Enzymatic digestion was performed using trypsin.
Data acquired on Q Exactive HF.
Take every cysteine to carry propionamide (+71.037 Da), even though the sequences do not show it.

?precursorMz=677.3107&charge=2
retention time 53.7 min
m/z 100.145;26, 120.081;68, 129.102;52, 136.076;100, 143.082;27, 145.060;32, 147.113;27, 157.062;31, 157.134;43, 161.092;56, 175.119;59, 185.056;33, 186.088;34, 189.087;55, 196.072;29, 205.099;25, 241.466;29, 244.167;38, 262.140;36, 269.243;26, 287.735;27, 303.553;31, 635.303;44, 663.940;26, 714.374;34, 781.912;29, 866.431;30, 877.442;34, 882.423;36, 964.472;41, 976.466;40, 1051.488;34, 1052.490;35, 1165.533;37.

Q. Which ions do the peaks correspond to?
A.
y1 +K: 147.113
y2 +D: 262.140
y5 +EIM: 635.303
y7 +LE: 877.442
y8 +S: 964.472
y9 +S: 1051.488
y10 +N: 1165.533
b2 +TS: 189.087
y1-H2O: 129.102
a2: 161.092
y9 iso1: 1052.490

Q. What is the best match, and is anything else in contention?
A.
1) TSNSSLEEIMDK	near certain, 99%

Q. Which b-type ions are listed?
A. b2.

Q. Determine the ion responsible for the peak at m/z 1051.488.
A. You are looking at y9 at m/z 1051.488, which corresponds to the last 9 residues (SSLEEIMDK), charge 1+.

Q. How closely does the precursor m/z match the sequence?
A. The theoretical value, m/z 677.3138, yields a relative error of -4.5 ppm.